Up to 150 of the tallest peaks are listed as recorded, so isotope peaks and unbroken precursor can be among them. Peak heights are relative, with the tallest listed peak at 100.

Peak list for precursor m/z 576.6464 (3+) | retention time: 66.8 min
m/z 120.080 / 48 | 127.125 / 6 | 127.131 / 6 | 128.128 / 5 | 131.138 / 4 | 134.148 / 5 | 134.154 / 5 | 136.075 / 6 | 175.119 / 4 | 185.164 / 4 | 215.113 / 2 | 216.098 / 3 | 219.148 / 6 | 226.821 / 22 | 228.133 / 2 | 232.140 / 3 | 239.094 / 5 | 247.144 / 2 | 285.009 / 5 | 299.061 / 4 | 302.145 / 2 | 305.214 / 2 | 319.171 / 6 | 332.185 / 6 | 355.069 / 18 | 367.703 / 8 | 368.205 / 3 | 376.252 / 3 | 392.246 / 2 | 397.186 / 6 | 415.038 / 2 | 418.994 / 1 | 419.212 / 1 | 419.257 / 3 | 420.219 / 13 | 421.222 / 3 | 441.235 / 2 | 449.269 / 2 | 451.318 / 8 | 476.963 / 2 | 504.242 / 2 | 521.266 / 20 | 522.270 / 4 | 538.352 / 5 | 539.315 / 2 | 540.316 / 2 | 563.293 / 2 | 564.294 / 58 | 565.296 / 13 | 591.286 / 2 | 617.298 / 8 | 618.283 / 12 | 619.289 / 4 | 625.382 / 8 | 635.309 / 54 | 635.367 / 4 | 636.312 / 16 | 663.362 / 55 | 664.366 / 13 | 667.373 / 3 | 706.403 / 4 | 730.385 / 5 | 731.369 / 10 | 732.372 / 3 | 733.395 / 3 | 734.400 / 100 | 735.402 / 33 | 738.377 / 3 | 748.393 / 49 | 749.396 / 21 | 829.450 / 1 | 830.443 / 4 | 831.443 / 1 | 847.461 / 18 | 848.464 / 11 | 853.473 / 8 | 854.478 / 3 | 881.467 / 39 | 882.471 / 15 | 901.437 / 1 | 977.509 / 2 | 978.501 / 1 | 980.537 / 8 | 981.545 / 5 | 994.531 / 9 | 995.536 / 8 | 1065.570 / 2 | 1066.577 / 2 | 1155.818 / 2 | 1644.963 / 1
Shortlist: {"[TMTpro]-SGDVAFVINTTSGR": "99%"}
PTMs: a TMTpro tag on the N-terminus
Elemental formula: C68[13C]7H123N19[15N]2O25
Calculated monoisotopic mass: 1726.9175 Da
Mass error: -0.0 ppm
Residues the ladder does not order: none
Explained peaks: 120.080 is immonium F, 127.125 is reporter, 127.131 is reporter, 128.128 is reporter, 131.138 is reporter, 134.148 is reporter, 134.154 is reporter, 175.119 is y(1), 215.113 is y(2)-NH3, 216.098 is internal NT, 219.148 is internal FV-CO, 228.133 is internal IN, 232.140 is y(2), 247.144 is internal FV, 302.145 is y(3)-NH3, 305.214 is cleaved tag, 319.171 is y(3), 392.246 is b(1), 420.219 is y(4), 421.222 is y(4) M+1, 449.269 is b(2), 504.242 is y(5)-NH3, 521.266 is y(5), 522.270 is y(5) M+1, 564.294 is b(3), 565.296 is b(3) M+1, 617.298 is y(6)-H2O, 618.283 is y(6)-NH3, 619.289 is y(6)-NH3 M+1, 635.309 is y(6), 635.367 is a(4), 636.312 is y(6) M+1, 663.362 is b(4), 664.366 is b(4) M+1, 706.403 is a(5), 730.385 is y(7)-H2O, 731.369 is y(7)-NH3, 732.372 is y(7)-NH3 M+1, 734.400 is b(5), 735.402 is b(5) M+1, 748.393 is y(7), 749.396 is y(7) M+1, 829.450 is y(8)-H2O, 830.443 is y(8)-NH3, 831.443 is y(8)-NH3 M+1, 847.461 is y(8), 848.464 is y(8) M+1, 853.473 is a(6), 854.478 is a(6) M+1, 881.467 is b(6), 882.471 is b(6) M+1, 977.509 is y(9)-NH3, 980.537 is b(7), 981.545 is b(7) M+1, 994.531 is y(9), 995.536 is y(9) M+1, 1065.570 is y(10), 1066.577 is y(10) M+1

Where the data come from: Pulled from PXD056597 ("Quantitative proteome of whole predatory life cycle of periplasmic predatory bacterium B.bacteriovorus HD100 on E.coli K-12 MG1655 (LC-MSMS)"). This sample is of Bdellovibrio bacteriovorus HD100 origin. Sample conditions: strain: HD100 and K-12 MG1655; material: cell pellet; genotype: wild type; medium: Ca/HEPES buffer. Enzymatic digestion was performed using trypsin. These spectra were measured on Orbitrap Fusion Lumos.